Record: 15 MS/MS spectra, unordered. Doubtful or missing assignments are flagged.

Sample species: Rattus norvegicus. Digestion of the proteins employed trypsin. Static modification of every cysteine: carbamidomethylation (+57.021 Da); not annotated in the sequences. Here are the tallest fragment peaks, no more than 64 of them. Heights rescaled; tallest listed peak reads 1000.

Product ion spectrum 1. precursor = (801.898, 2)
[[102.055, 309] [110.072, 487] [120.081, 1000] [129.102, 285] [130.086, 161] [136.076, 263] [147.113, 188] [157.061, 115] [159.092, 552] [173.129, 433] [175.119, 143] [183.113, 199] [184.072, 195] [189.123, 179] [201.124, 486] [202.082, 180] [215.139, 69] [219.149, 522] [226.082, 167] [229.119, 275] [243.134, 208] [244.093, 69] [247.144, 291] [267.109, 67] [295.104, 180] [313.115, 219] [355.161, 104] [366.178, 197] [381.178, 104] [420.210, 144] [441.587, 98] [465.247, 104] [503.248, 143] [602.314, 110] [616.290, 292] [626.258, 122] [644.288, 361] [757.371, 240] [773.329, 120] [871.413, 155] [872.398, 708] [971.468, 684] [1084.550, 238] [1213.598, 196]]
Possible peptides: unknown

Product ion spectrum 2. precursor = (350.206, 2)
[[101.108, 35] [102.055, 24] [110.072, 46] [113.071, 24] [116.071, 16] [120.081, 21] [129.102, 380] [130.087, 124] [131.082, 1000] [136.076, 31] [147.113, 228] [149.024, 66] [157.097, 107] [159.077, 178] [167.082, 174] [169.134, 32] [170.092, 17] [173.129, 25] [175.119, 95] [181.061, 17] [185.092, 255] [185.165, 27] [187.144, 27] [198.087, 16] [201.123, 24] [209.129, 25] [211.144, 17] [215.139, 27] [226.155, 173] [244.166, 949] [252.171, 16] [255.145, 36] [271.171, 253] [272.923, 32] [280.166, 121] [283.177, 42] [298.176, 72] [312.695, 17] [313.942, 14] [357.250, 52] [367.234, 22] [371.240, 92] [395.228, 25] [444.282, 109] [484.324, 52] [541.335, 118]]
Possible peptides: {"SAPSIPK": "85%", "anything else": "15%"}
PTMs: none; Backbone bonds with an ion: 5 of 6; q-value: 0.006; From protein: Malate dehydrogenase, cytoplasmic (Mdh1, O88989); Residues: 143-149; Organism: Rattus norvegicus
Identified fragments: K immonium (101.11) | y1-H2O (129.10) | y1-NH3 (130.09) | a2 (131.08) | y1 (147.11) | int(PS-CO) (157.10) | b2 (159.08) | int(PS-H2O) (167.08) | int(SI-CO) (173.13) | int(PS) (185.09) | int(SI) (201.12) | int(IP) (211.14) | y2-H2O (226.16) | y2 (244.17) | y5++ (271.17) | y6-NH3++ (298.18) | y3 (357.25) | int(PSIP) (395.23) | y4 (444.28) | y5 (541.34)

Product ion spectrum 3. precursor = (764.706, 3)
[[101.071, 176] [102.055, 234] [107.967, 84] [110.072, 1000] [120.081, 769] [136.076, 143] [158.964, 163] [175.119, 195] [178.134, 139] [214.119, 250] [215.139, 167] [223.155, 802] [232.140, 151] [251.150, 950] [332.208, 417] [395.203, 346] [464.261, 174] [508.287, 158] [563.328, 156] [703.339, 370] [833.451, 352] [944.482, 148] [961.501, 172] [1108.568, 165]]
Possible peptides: unknown

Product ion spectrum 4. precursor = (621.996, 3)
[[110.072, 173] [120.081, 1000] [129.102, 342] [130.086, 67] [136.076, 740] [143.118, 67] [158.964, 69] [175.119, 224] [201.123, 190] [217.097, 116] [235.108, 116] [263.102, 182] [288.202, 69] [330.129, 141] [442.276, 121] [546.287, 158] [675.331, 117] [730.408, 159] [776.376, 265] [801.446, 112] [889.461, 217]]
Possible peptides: {"LKDLGADYVLTEEELR": "90%"}
PTMs: none; Backbone bonds with an ion: 6 of 15; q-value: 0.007; From protein: Enoyl-[acyl-carrier-protein] reductase, mitochondrial (Mecr, Q9Z311); Residues: 228-243; Organism: Rattus norvegicus
Identified fragments: Y immonium (136.08) | y1 (175.12) | y2 (288.20) | y4 (546.29) | y5 (675.33) | y6 (776.38) | y7 (889.46)

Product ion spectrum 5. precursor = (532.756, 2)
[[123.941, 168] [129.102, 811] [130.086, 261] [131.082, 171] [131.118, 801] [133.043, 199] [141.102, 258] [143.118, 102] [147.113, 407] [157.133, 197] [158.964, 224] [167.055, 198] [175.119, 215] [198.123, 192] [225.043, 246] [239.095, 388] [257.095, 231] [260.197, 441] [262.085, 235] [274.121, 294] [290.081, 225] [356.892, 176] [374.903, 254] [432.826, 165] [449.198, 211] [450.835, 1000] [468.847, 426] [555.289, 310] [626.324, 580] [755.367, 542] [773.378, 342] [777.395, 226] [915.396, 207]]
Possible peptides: no reliable match

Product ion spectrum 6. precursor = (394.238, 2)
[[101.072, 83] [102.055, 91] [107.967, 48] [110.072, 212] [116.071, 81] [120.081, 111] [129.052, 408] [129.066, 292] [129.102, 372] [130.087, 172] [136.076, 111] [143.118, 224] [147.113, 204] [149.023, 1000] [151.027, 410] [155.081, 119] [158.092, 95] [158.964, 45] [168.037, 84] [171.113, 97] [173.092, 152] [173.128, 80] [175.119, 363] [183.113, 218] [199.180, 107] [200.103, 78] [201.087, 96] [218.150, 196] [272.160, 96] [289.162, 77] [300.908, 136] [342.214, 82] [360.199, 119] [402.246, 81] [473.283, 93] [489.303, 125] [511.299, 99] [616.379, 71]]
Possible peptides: no reliable match

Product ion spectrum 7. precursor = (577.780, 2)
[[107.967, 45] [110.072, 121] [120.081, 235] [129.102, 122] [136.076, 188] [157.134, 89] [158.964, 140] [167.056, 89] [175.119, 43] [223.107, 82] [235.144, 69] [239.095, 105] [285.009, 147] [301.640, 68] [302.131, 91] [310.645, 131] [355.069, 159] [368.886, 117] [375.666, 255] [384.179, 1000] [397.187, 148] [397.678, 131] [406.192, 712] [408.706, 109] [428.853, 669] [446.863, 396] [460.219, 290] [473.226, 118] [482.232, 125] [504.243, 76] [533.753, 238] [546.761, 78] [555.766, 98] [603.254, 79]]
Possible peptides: no confident match

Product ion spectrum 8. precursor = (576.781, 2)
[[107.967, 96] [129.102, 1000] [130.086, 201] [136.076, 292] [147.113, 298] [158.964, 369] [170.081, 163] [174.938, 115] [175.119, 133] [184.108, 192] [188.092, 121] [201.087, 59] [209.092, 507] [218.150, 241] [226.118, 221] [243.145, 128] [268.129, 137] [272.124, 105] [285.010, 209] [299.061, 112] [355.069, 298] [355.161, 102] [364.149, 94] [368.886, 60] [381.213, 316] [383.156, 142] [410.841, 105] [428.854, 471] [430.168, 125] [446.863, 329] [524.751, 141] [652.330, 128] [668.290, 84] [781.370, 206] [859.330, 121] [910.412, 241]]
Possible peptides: {"NKEEAAEYAK": "95%"}
PTMs: none; Backbone bonds with an ion: 6 of 9; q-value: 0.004
Identified fragments: y1-H2O (129.10) | y1-NH3 (130.09) | Y immonium (136.08) | y1 (147.11) | y2 (218.15) | b2-NH3 (226.12) | b2 (243.15) | int(EAA) (272.12) | b3-NH3 (355.16) | int(AEY) (364.15) | y3 (381.21) | y6 (652.33) | y7 (781.37) | y8 (910.41)

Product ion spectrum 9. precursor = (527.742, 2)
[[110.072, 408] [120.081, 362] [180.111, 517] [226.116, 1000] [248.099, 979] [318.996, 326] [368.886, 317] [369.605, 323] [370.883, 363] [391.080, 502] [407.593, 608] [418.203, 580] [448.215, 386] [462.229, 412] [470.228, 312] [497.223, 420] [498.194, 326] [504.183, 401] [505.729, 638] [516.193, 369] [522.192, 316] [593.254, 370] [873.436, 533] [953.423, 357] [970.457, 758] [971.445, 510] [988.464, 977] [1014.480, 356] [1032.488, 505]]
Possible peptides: unidentified

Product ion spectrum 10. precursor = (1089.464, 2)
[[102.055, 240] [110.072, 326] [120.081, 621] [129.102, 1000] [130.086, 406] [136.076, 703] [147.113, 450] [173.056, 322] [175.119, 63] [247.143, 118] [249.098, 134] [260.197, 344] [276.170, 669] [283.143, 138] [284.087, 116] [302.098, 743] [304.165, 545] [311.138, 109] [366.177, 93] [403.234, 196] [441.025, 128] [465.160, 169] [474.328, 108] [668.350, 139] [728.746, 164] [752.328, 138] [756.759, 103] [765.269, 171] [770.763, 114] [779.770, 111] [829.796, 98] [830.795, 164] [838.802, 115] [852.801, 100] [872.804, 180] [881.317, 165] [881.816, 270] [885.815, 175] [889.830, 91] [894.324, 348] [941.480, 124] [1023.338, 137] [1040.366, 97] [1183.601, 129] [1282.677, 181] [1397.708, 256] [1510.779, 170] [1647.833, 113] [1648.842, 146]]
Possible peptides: unidentified

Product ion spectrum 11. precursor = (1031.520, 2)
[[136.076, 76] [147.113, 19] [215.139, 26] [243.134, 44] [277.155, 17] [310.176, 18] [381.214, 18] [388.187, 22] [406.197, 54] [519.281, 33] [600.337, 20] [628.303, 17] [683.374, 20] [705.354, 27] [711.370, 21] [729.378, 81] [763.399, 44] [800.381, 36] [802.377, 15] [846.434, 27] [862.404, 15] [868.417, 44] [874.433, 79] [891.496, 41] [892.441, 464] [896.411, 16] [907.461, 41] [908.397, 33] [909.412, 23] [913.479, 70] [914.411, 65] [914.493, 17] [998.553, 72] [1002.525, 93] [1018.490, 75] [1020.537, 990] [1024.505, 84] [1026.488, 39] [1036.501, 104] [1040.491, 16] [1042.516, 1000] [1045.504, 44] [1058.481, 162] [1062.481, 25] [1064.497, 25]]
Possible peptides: unassigned

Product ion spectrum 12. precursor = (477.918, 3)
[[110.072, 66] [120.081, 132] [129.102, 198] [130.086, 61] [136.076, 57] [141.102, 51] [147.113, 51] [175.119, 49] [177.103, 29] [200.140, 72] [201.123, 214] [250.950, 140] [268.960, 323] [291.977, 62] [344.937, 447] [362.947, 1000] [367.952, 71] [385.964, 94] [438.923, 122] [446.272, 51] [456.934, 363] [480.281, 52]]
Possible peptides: none found

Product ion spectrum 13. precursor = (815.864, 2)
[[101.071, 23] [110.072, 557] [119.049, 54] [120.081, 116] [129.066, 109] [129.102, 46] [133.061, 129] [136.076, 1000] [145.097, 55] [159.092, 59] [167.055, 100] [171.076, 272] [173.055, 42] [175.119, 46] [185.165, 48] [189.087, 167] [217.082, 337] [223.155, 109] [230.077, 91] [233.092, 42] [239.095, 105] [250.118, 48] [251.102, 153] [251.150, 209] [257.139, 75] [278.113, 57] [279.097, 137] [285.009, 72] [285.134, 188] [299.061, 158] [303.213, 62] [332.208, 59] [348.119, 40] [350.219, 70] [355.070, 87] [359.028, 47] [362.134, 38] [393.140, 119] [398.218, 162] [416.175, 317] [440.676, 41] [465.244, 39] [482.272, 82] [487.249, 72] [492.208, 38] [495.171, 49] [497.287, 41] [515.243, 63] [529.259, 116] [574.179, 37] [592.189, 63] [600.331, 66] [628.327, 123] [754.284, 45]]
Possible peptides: unknown

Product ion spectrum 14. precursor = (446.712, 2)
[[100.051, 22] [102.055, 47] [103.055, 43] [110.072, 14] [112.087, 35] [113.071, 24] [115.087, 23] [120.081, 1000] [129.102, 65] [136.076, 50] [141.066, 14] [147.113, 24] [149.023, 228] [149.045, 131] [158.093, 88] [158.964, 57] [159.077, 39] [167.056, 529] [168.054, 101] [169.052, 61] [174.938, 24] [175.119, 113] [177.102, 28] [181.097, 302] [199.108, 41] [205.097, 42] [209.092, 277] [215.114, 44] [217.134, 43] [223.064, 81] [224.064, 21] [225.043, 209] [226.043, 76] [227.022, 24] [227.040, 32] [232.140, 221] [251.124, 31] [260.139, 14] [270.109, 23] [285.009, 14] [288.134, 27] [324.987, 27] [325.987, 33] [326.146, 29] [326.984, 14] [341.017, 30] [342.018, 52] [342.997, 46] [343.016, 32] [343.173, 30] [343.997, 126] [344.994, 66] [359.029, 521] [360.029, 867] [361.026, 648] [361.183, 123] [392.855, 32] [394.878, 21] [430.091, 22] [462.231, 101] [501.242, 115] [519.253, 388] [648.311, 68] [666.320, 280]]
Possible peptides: {"EPFGTEGR": "99%"}
PTMs: none; Backbone bonds with an ion: 6 of 7; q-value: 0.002; From protein: Glucose-6-phosphate 1-dehydrogenase (G6pdx, P05370); Residues: 239-246; Organism: Rattus norvegicus
Identified fragments: a1 (102.06) | R-NH3 immonium (112.09) | F immonium (120.08) | y1-NH3 (158.09) | y1 (175.12) | a2 (199.11) | b2-H2O (209.09) | y2-NH3 (215.11) | y2 (232.14) | y5-H2O++ (251.12) | y3-H2O (343.17) | y3 (361.18) | y4 (462.23) | y5-H2O (501.24) | y5 (519.25) | y6-H2O (648.31) | y6 (666.32)

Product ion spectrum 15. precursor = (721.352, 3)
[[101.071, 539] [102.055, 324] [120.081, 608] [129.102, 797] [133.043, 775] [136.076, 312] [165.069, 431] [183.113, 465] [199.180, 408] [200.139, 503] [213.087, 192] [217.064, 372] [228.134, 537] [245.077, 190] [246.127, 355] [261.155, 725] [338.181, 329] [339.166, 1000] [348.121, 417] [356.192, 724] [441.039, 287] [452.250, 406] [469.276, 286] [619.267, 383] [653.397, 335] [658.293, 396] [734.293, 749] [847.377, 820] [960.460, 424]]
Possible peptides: {"QVQLLAEM(ox)CILIDENDNK": "99%"}
PTMs: oxidation on M8; Backbone bonds with an ion: 9 of 17; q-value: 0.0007; From protein: Isopentenyl-diphosphate Delta-isomerase 1 (Idi1, O35760); Residues: 13-30; Organism: Rattus norvegicus
Identified fragments: a1 (101.07) | E immonium (102.06) | y1-H2O (129.10) | C(cam) immonium (133.04) | a2 (200.14) | b2 (228.13) | int(DE) (245.08) | y2 (261.16) | b3-H2O (338.18) | b3-NH3 (339.17) | int(AEM(ox)) (348.12) | b3 (356.19) | b4-NH3 (452.25) | b4 (469.28) | y5 (619.27) | b6 (653.40) | y6 (734.29) | y7 (847.38) | y8 (960.46)